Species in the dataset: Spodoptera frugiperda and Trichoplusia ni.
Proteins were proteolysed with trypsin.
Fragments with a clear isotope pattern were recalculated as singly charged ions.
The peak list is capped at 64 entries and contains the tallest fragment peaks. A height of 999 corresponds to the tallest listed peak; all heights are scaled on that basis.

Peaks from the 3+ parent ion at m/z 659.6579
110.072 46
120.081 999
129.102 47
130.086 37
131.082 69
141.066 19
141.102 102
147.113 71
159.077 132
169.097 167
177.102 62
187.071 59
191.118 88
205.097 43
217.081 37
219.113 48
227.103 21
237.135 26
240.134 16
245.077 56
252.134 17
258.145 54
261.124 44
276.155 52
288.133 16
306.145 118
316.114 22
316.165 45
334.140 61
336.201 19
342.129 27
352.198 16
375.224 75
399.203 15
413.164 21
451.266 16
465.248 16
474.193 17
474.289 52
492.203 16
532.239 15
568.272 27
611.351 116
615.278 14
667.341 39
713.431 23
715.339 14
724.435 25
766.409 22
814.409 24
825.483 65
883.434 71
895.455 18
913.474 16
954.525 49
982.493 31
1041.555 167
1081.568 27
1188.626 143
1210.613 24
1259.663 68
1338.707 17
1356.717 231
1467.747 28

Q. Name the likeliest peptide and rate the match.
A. TGFADEPAFSETLHVVEK - 90%; alternatively TGFADEPAFSETIHVVEK - 10%
Leucine and isoleucine cannot be told apart here.

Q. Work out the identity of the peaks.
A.
immonium H: 110.072
immonium F: 120.081
y1-H2O: 129.102
y1-NH3: 130.086
a2: 131.082
b2-H2O: 141.066
internal-PA-CO: 141.102
y1: 147.113
b2: 159.077
internal-PA: 169.097
internal-GF-CO: 177.102
internal-AD: 187.071
internal-FA-CO: 191.118
internal-GF: 205.097
internal-SE: 217.081
internal-FA: 219.113
internal-EP: 227.103
internal-HV: 237.135
internal-DE: 245.077
y2-H2O: 258.145
y2: 276.155
b3-H2O: 288.133
b3: 306.145
internal-ADE: 316.114
internal-PAF: 316.165
internal-FAD: 334.140
internal-HVV: 336.201
internal-DEP: 342.129
internal-TLH: 352.198
y3: 375.224
internal-ADEP: 413.164
internal-TLHV: 451.266
internal-HVVE: 465.248
b5-H2O: 474.193
y4: 474.289
internal-PAFSE: 532.239
y5: 611.351
y6: 724.435
y7: 825.483
y8: 954.525
y9: 1041.555
y10: 1188.626
y11: 1259.663
y12-H2O: 1338.707
y12: 1356.717
y13-H2O: 1467.747

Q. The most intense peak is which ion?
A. The ion observed at m/z 120.081 is immonium F. It represents the immonium ion of phenylalanine.